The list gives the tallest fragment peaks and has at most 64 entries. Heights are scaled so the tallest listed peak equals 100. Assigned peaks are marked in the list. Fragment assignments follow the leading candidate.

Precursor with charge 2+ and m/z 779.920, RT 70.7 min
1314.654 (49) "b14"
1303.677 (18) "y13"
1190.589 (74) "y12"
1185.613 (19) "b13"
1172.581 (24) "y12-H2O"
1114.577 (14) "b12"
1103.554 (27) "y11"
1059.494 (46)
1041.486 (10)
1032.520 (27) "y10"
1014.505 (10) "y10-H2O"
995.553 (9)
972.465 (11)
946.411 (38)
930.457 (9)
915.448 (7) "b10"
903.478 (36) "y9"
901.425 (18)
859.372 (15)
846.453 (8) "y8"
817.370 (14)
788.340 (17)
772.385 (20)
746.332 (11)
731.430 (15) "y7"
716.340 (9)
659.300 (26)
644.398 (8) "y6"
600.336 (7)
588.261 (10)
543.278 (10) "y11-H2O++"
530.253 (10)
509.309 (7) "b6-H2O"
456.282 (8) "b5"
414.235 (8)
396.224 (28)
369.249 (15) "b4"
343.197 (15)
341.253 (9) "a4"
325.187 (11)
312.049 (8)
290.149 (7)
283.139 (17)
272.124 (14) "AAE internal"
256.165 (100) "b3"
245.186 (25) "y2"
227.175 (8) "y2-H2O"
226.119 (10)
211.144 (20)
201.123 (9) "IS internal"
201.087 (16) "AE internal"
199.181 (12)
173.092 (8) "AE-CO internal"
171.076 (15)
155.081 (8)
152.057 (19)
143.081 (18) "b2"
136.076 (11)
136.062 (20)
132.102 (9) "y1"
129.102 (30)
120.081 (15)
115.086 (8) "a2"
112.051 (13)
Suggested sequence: AAIISAEGDSKAAELI (0.99)
Mods: none
Molecular formula: C67H115N17O25
Share of listed intensity explained: 52%
Bonds covered: 13 of 15
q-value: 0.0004
Protein: Prohibitin 1 (PHB1, P35232)
Residues: 209-224

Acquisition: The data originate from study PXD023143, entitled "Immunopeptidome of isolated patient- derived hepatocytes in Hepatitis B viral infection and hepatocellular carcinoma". The sample under study is from Homo sapiens. Sample conditions: extract: HLA-I bound peptides (immunoprecipitation). Sample preparation did not include digestion with a protease. Fragmentation was carried out by HCD, with Orbitrap Fusion Lumos as the instrument.